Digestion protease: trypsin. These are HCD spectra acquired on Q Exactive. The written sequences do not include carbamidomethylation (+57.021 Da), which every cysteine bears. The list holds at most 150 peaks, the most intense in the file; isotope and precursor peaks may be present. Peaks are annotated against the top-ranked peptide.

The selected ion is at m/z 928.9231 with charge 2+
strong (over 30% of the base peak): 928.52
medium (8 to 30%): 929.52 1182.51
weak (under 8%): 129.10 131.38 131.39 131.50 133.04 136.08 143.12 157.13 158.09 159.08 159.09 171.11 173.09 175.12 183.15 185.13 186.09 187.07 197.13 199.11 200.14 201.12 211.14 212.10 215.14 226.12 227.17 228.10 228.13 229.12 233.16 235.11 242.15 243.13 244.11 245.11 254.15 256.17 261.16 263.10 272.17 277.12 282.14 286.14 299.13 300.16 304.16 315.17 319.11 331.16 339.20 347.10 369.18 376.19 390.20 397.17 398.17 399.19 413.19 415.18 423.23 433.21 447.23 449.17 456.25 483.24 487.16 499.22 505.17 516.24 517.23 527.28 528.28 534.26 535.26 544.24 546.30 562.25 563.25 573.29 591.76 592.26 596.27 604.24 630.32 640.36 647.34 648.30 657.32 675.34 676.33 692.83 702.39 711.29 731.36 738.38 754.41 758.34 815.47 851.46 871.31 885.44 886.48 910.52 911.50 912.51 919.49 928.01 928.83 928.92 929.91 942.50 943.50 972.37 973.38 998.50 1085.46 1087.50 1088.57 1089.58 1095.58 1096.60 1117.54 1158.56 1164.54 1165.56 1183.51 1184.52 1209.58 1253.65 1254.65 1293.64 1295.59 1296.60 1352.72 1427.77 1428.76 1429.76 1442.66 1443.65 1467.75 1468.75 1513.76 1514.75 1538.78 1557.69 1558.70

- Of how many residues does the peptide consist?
  15 residues long.

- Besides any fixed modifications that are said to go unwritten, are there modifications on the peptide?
  The answer is no.

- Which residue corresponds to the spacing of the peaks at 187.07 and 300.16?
  Observed 113.09, residue mass 113.08, matched to leucine or isoleucine (L/I).

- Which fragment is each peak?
  175.12 y1 +R
304.16 y2 +E
433.21 y3 +E
596.27 y4 +Y
711.29 y5 +D
972.37 y7 +TC
1085.46 y8 +L
1182.51 y9 +P
591.76 y9^2
1295.59 y10 +L
648.30 y10^2
1442.66 y11 +F
1557.69 y12 +D
187.07 b2 +EG
300.16 b3 +I
415.18 b4 +D
562.25 b5 +F
158.09 y1-NH3
282.14 b3-H2O
397.17 b4-H2O
544.24 b5-H2O
657.32 b6-H2O
159.08 a2
534.26 a5
928.92 precursor^2
143.12 internal GI-CO
171.11 internal GI
183.15 internal LP-CO
197.13 internal LT-H2O
201.12 internal ID-CO
211.14 internal LP
215.14 internal LT
229.12 internal ID
233.16 internal FL-CO
235.11 internal DF-CO
261.16 internal FL
263.10 internal DF
286.14 internal GID
376.19 internal IDF
133.04 immonium C(cam)
136.08 immonium Y
398.17 b4-H2O 13C
535.26 a5 13C
563.25 b5 13C
592.26 y9^2 13C
1183.51 y9 13C
1184.52 y9 13C2
1296.60 y10 13C
1558.70 y12 13C

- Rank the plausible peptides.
  - EGIDFLPLTCDYEER (99%)

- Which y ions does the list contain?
  y1, y2, y3, y4, y5, y7, y8, y9, y10, y11 and y12.